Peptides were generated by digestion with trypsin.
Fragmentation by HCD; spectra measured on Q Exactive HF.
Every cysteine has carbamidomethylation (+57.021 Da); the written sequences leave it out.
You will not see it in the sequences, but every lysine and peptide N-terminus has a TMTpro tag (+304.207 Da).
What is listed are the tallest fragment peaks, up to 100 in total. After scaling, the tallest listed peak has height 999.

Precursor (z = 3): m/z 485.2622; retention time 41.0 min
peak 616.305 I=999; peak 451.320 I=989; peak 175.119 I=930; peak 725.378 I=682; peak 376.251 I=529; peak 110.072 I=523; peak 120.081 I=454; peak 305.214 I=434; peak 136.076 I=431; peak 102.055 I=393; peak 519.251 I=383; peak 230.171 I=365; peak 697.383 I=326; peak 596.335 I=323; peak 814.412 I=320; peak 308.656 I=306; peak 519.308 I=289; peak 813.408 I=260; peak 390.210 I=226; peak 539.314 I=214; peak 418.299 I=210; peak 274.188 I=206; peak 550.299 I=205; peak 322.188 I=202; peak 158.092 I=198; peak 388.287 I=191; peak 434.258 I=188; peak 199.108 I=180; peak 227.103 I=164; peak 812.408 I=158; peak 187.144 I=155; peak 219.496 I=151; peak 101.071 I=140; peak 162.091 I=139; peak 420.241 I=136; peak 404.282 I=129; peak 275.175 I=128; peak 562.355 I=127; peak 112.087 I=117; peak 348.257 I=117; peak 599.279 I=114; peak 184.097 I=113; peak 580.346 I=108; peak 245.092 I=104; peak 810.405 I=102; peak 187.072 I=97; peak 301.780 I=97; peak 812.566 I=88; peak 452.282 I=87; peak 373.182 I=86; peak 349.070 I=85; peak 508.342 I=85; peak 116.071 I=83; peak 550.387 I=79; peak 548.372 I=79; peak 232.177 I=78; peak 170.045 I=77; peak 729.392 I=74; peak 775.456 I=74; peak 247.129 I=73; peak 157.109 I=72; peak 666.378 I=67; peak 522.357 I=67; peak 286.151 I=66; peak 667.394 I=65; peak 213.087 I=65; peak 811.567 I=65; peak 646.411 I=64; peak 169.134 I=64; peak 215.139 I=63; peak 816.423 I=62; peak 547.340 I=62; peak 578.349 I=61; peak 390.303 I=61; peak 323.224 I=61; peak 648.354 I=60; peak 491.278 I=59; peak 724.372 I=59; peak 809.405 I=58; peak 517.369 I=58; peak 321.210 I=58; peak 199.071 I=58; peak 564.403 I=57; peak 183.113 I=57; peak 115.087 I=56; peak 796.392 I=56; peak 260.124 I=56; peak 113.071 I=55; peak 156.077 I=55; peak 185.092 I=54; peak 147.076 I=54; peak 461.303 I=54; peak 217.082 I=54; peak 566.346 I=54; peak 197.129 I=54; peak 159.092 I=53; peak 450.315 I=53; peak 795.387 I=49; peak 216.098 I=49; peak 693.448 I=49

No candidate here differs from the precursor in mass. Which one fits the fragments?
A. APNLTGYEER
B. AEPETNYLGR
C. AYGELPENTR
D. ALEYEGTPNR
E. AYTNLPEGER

Answer: C, AYGELPENTR.

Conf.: 90%
Interpreted peaks: 616.31 y5, 175.12 y1, 725.38 b4, 376.25 b1, 305.21 cleaved tag, 136.08 Y immonium, 102.06 E immonium, 519.25 y4, 697.38 a4, 596.34 b3, 308.66 y5 2+, 390.21 y3, 539.31 b2, 158.09 y1-NH3, 112.09 R-NH3 immonium, 348.26 a1, 599.28 y5-NH3, 373.18 y3-NH3, 729.39 y6, 157.11 y1-H2O